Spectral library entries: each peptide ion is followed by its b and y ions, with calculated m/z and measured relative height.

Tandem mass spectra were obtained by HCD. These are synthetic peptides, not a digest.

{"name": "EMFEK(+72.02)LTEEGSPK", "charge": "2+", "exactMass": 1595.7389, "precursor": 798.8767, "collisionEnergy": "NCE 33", "mz": [147.113,244.166,261.090,331.198,388.219,408.159,517.262,530.780,537.201,646.304,747.352,860.436,1060.552,1189.595,1336.663], "intensity": [20.8,64.7,45.8,16.7,18.6,9.2,27.0,6.2,4.8,26.0,97.7,100.0,67.2,41.0,36.4], "ann": ["y1","y2","b2","y3","y4","b3","y5","y9++","b4","y6","y7","y8","y9","y10","y11"]}

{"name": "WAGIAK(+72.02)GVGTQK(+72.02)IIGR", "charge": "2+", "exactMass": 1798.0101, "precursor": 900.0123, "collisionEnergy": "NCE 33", "mz": [175.119,232.140,258.124,315.145,345.224,428.229,458.309,499.266,650.883,658.425,699.382,756.404,786.483,855.472,887.531,944.552,1043.621,1100.642,1300.758,1371.795,1484.880,1541.901,1612.938], "intensity": [7.2,20.1,25.6,46.9,14.8,4.5,8.7,3.2,2.5,6.8,4.9,2.8,7.2,1.6,6.9,61.4,18.9,100.0,46.2,66.7,3.5,11.4,4.4], "ann": ["y1","y2","b2","b3","y3","b4","y4","b5","y11++","y5","b6","b7","y6","b8","y7","y8","y9","y10","y11","y12","y13","y14","y15"]}

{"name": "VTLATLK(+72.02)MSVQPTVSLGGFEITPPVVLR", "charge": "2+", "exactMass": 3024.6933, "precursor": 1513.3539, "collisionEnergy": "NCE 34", "mz": [175.119,201.123,288.203,314.207,385.245,387.271,486.292,583.393,599.376,680.445,781.493,799.492,894.577,930.533,1023.620,1227.710,1284.731,1397.815,1484.847,1782.016,1910.075], "intensity": [13.7,4.6,9.1,15.4,7.7,10.8,16.3,5.6,14.7,100.0,49.5,18.2,15.6,9.9,7.5,9.3,28.0,7.7,29.4,76.4,17.5], "ann": ["y1","b2","y2","b3","b4","y3","b5","y5","b6","y6","y7","b7","y8","b8","y9","y11","y12","y13","y14","y17","y18"]}

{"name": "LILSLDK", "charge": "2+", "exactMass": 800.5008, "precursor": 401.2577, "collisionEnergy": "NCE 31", "mz": [147.113,227.175,262.140,288.174,340.259,344.716,375.224,427.292,462.256,575.340,688.424], "intensity": [9.0,36.7,20.5,1.2,0.6,0.3,10.8,0.3,27.6,100.0,24.8], "ann": ["y1","b2","y2","y5++","b3","y6++","y3","b4","y4","y5","y6"]}

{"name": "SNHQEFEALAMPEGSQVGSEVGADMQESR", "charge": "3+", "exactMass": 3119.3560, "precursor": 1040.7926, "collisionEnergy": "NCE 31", "mz": [175.119,262.151,339.141,383.163,391.194,436.680,472.199,519.252,528.741,564.259,596.242,650.293,743.311,746.838,765.320,790.354,836.357,872.353,883.386,893.378,928.418,931.913,943.390,956.928,992.447,997.433,1056.474,1064.966,1121.489,1127.512,1143.011,1178.529,1208.521,1258.552,1265.543,1364.611,1365.592,1492.670,1579.702,1628.701,1636.723], "intensity": [32.5,12.3,10.9,3.2,10.6,8.0,10.6,1.5,15.7,44.6,16.6,14.7,16.7,3.0,17.4,12.8,31.5,33.0,8.2,60.9,12.3,100.0,45.7,16.1,44.4,21.1,17.1,4.7,9.0,64.3,6.3,1.6,29.1,46.3,62.4,18.2,11.0,7.8,6.4,2.0,3.7], "ann": ["y1","y2","b3","y6++","y3","b7++","b8++","y4","b9++","b10++","b5","y5","b6","y14++","y6","y15++","y7","b7","y17++","y8","b17++","y18++","b8","b18++","y9","y19++","b9","b20++","y10","b10","b22++","b23++","y11","b11","y12","y13","b26++","y14","y15","b15","y16"]}

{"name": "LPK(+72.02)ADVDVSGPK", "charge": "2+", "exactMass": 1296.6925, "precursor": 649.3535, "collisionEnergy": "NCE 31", "mz": [147.113,211.144,244.166,301.187,388.219,411.260,482.297,487.287,544.285,592.812,602.314,696.393,701.383,811.420,816.410,887.447,910.488,1054.542,1087.563,1151.594], "intensity": [22.4,7.2,9.9,4.2,7.5,9.8,1.5,10.6,7.7,100.0,5.7,0.5,3.0,4.8,13.3,26.5,0.3,0.9,20.0,0.7], "ann": ["y1","b2","y2","y3","y4","b3","b4","y5","y10++","y11++","y6","b6","y7","b7","y8","y9","b8","b10","y10","b11"]}

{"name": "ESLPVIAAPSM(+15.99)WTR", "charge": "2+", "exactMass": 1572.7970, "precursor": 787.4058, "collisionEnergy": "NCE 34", "mz": [175.119,217.082,276.167,330.166,526.287,574.300,622.826,793.366,864.403,935.440,1048.524,1147.593,1244.646], "intensity": [30.0,13.2,4.9,8.8,8.8,4.6,6.2,80.8,52.7,100.0,64.3,12.1,33.7], "ann": ["y1","b2","y2","b3","b5","y10++","y11++","y6","y7","y8","y9","y10","y11"]}

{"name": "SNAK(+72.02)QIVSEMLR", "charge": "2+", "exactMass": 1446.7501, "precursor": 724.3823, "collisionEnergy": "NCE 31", "mz": [175.119,202.082,273.119,288.203,407.227,419.243,424.239,473.235,515.264,548.286,588.326,601.294,635.318,637.326,714.378,734.387,813.446,847.471,975.529,1175.645,1246.682,1360.725], "intensity": [16.5,59.4,43.2,7.9,0.4,13.4,1.2,18.5,0.4,9.1,9.3,10.7,65.5,1.3,9.3,80.9,1.7,80.3,100.0,30.1,16.3,0.3], "ann": ["y1","b2","b3","y2","b7++","y3","y7++","b4","b9++","y4","y9++","b5","y5","b11++","b6","y6","b7","y7","y8","y9","y10","y11"]}

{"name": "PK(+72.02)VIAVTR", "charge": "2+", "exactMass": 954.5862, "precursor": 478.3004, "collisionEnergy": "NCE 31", "mz": [175.119,276.167,298.176,375.235,397.245,429.774,446.272,510.329,559.356,581.366,658.425,680.434,858.541], "intensity": [23.4,8.6,58.4,5.2,21.0,3.2,19.9,7.1,49.2,3.6,100.0,2.0,36.7], "ann": ["y1","y2","b2","y3","b3","y7++","y4","b4","y5","b5","y6","b6","y7"]}

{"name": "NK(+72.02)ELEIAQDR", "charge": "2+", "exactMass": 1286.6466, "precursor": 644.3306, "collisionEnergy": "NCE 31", "mz": [175.119,290.146,315.166,418.204,444.209,489.242,557.293,587.309,602.326,686.336,731.368,799.420,844.452,870.457,973.495,1113.542,1173.611], "intensity": [35.0,8.5,100.0,18.7,48.3,47.2,7.7,2.5,50.7,5.5,59.0,0.9,68.1,2.0,96.0,0.2,0.8], "ann": ["y1","y2","b2","y3","b3","y4","b4","y9++","y5","b5","y6","b6","y7","b7","y8","b9","y9"]}

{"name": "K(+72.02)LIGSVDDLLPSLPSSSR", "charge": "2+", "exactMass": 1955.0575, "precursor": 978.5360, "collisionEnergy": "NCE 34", "mz": [175.119,262.151,314.207,349.183,427.292,436.215,484.313,533.268,571.345,646.352,733.384,785.440,830.437,900.467,943.521,1013.551,1056.605,1171.632,1286.659,1385.727,1472.759,1529.781,1642.865,1755.949], "intensity": [13.1,1.6,34.8,1.4,20.3,2.0,2.3,41.3,1.4,4.3,4.8,1.8,100.0,4.2,17.7,1.8,19.3,15.7,24.2,8.8,10.2,32.0,14.4,1.1], "ann": ["y1","y2","b2","y3","b3","y4","b4","y5","b5","y6","y7","b7","y8","b8","y9","b9","y10","y11","y12","y13","y14","y15","y16","y17"]}

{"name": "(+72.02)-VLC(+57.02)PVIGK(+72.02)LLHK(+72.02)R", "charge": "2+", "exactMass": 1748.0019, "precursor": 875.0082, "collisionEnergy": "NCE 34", "mz": [175.119,285.181,375.235,512.294,554.846,625.378,652.906,995.600,1108.684,1207.752,1304.805], "intensity": [40.6,24.8,7.9,10.2,9.9,7.4,19.4,52.8,30.9,12.0,100.0], "ann": ["y1","b2","y2","y3","y8++","y4","y10++","y7","y8","y9","y10"]}

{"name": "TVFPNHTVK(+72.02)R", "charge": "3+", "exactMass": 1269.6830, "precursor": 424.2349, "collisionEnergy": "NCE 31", "mz": [175.119,201.123,356.709,375.235,413.730,445.245,462.257,474.303,535.791,559.287,575.351,696.346,712.410,826.453,896.462,923.506], "intensity": [83.2,44.1,15.7,14.5,10.2,3.1,66.0,5.6,100.0,1.9,50.0,0.6,23.1,14.1,3.0,6.8], "ann": ["y1","b2","y5++","y2","y6++","b4","y7++","y3","y8++","b5","y4","b6","y5","y6","b8","y7"]}